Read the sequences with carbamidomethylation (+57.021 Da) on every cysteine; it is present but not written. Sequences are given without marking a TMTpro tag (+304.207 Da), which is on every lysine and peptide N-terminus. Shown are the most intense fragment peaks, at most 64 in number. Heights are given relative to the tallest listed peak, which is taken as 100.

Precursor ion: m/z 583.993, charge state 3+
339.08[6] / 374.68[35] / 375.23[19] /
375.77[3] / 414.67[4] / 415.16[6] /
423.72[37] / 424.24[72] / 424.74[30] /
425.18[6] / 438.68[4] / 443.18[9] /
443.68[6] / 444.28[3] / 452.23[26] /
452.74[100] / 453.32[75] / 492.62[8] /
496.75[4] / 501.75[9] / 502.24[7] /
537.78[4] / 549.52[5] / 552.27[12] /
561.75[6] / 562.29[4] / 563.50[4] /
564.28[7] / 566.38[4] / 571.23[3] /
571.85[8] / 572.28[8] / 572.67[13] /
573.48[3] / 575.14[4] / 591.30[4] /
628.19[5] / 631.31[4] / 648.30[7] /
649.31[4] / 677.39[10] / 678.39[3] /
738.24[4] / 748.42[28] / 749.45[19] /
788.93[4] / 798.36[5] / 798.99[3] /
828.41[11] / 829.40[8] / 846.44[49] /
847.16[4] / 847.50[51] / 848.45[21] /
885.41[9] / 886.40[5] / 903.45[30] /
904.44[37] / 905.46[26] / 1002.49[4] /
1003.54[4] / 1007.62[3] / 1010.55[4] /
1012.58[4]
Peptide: STALAVGPTGTDVTR
Chance of being right: 99%
Chemical formula: C68[13C]7H129N19[15N]2O26; Calculated mass: 1748.9593 Da; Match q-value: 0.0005; Taxon: Streptomyces formicae; Measured neutral mass: 1748.957 Da; Order taken from the database: S1-A3, P8-T9, T11-D12, V13-R15
Peak identities: 375.23 [y3], 423.72 [y8++], 443.18 [y9-H2O++], 452.23 [y9++], 501.75 [y10++ or b8++], 552.27 [b9++], 564.28 [b3], 591.30 [y5], 648.30 [y6], 677.39 [b4], 678.39 [b4 isotope], 748.42 [b5], 828.41 [y8-H2O], 846.44 [y8], 847.50 [b6], 848.45 [b6 isotope], 885.41 [y9-H2O], 903.45 [y9], 904.44 [b7], 905.46 [b7 isotope], 1002.49 [y10]

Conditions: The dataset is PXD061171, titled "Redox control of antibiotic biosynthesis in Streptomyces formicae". The sample was obtained from Streptomyces formicae. Sample details: material: whole-cell biomass; medium: SFM agar; time: 5 days growth. Proteolysis was carried out with trypsin. The mass spectrometer used was Orbitrap Eclipse, with CID as the fragmentation method. Fragment m/z values are accurate only to about 0.5.